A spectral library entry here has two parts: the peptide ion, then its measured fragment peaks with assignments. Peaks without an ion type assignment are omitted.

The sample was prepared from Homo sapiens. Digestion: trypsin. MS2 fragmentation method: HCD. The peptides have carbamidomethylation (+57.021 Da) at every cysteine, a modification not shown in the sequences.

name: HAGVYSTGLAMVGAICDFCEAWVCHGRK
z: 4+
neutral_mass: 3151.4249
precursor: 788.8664
MZ: [102.0554, 104.0533, 110.0717, 120.0808, 129.1026, 136.0759, 175.0901, 203.0852, 260.1063, 365.1933, 373.1902, 378.1768, 387.1831, 443.7224, 479.2431, 497.2979, 528.2571, 544.7653, 594.2943, 622.8094, 623.3120, 657.3203, 725.3265, 725.8217, 755.3482, 773.3578, 782.8442, 862.8552, 886.4369, 919.3975, 942.4766, 954.9160, 957.4794, 983.4288, 1013.5144, 1032.9631, 1088.5183, 1098.4873, 1133.9956, 1134.5029, 1187.5984]
rel: [7, 41, 3, 11, 8, 19, 3, 5, 10, 7, 3, 16, 9, 16, 29, 3, 9, 8, 5, 5, 5, 12, 6, 10, 6, 46, 7, 30, 25, 25, 5, 15, 72, 100, 9, 30, 35, 21, 5, 14, 3]
ann: ["imm. E", "imm. M", "imm. H", "imm. F", "y1-18", "imm. Y", "AM-28 internal", "AM internal", "VC internal", "b4", "GLAM internal", "b8-18^2+", "b8^2+", "b9^2+", "b10^2+", "y4", "b5", "b11^2+", "b12^2+", "b13^2+", "b13^2+ M+1", "y5", "y11^2+", "y11^2+ M+1", "b8-18", "b8", "y12^2+", "y13^2+", "b9", "y14^2+", "y7", "y15^2+", "b10", "y16^2+", "y8", "y17^2+", "b11", "y18^2+", "y19^2+", "y19^2+ M+1", "b12"]
ID confidence: confident, 99%

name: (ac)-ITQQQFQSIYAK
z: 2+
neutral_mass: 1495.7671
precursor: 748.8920
MZ: [120.0809, 128.1072, 129.1024, 130.0865, 136.0759, 147.1131, 218.1501, 229.1548, 230.1138, 239.1393, 257.1248, 257.1500, 276.1347, 363.1664, 364.1871, 367.1985, 381.2136, 385.1835, 404.1934, 494.2975, 513.2663, 581.3298, 611.8143, 641.3259, 692.3622, 709.3889, 856.4568, 967.4906, 984.5160, 1095.5486, 1112.5743, 1223.6090, 1240.6329, 1341.6803]
rel: [7, 100, 20, 12, 12, 23, 27, 26, 11, 57, 19, 15, 14, 7, 5, 14, 50, 6, 9, 15, 7, 29, 6, 7, 8, 19, 31, 10, 17, 14, 14, 12, 13, 6]
ann: ["imm. F", "a1", "y1-18", "y1-17", "imm. Y", "y1", "y2", "a2", "TQ internal", "b2-18", "QQ internal", "b2", "QF internal", "FQS internal", "y3-17", "b3-18", "y3", "QQQ internal", "QQF internal", "y4", "b4", "y5", "y10-18^2+", "b5", "y6-17", "y6", "y7", "y8-17", "y8", "y9-17", "y9", "y10-17", "y10", "y11"]
ID confidence: confident, 99%

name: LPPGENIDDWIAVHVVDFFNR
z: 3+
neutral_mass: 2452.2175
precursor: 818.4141
MZ: [110.0720, 120.0810, 155.0820, 159.0922, 175.1194, 183.1498, 209.1404, 211.1447, 237.1353, 272.1357, 284.1247, 289.1629, 301.1154, 336.2041, 398.1682, 436.2315, 451.2322, 511.2528, 517.2667, 566.2742, 583.3005, 608.3069, 626.2794, 698.3273, 797.3964, 879.4348, 896.4650, 1016.4980, 1033.5247, 1122.0477, 1122.5455, 1132.5922, 1137.5295, 1203.6285, 1316.7112, 1502.8003, 1617.8199]
rel: [25, 4, 5, 12, 10, 47, 13, 19, 18, 5, 10, 4, 4, 5, 13, 7, 4, 12, 9, 4, 100, 6, 18, 27, 66, 4, 55, 4, 69, 4, 8, 21, 8, 39, 9, 9, 5]
ann: ["imm. H", "imm. F", "PG internal", "imm. W", "y1", "a2", "VH-28 internal", "b2", "VH internal", "y2-17", "PGE internal", "y2", "GEN internal", "VHV internal", "PGEN internal", "y3", "HVVD internal", "PGENI internal", "y8^2+", "y4-17", "y4", "b6", "PGENID internal", "y5", "y6", "y7-17", "y7", "y8-17", "y8", "y19^2+", "y19^2+ M+1", "y9", "b10", "y10", "y11", "y12", "y13"]
ID confidence: confident, 99%